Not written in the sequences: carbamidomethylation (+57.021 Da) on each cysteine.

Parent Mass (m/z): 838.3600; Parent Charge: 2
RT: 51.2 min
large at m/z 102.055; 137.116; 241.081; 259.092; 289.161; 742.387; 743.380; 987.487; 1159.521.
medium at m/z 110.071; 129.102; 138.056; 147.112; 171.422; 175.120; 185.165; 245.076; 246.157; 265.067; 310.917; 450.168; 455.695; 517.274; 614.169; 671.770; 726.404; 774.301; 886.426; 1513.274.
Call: EEEEDGTGSPQLN(+0.98)NR
Conf.: 0.95
Modified residues: deamidation on N13
Formula: C65H102N20O32
Calculated monoisotopic mass: 1674.6969 Da
Intensity explained: 61%
Cleavages seen: 8 of 14
Source protein: Beta-arrestin-1 (ARRB1, P49407)
Location: 404-418
Stretches of unproven order: D5-G6, G8-S9, P10-Q11, L12-N13
Peaks accounted for: 102.055: a1 | 175.120: y1 | 241.081: b2-H2O | 245.076: int(ED) | 259.092: b2 | 289.161: y2 | 517.274: y4 | 742.387: y6 | 886.426: y8 | 987.487: y9 | 1159.521: y11

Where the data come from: In terms of species, the sample is from Homo sapiens. Sample details: material: formalin-fixed paraffin-embedded tumor tissue; clinical group: diffuse large B-cell lymphoma; mixed: patient tumor and super-SILAC cell line standard; extract: tryptic peptides, strong anion exchange fractionation. The digest was prepared with trypsin. Fragmented using HCD.